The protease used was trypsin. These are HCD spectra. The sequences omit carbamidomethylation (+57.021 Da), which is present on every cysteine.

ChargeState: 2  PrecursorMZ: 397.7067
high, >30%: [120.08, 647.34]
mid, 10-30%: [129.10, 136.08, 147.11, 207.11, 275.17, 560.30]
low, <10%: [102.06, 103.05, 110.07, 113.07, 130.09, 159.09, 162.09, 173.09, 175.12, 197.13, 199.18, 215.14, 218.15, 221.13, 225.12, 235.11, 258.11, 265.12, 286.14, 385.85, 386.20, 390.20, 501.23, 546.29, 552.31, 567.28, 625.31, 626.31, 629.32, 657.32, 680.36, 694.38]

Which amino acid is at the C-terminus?
Residue: lysine (K).

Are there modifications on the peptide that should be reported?
No.

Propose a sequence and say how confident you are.
FSGLDGAK
Match probability: 0.99
Alternative assignments: nothing close

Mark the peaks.
y1 at 147.11 | y2 at 218.15 | y3 at 275.17 | y4 at 390.20 | y6 at 560.30 | y7 at 647.34 | b2 at 235.11 | y1-H2O at 129.10 | y1-NH3 at 130.09 | y7-H2O at 629.32 | a2 at 207.11 | internal GLD at 286.14 | imm(F) at 120.08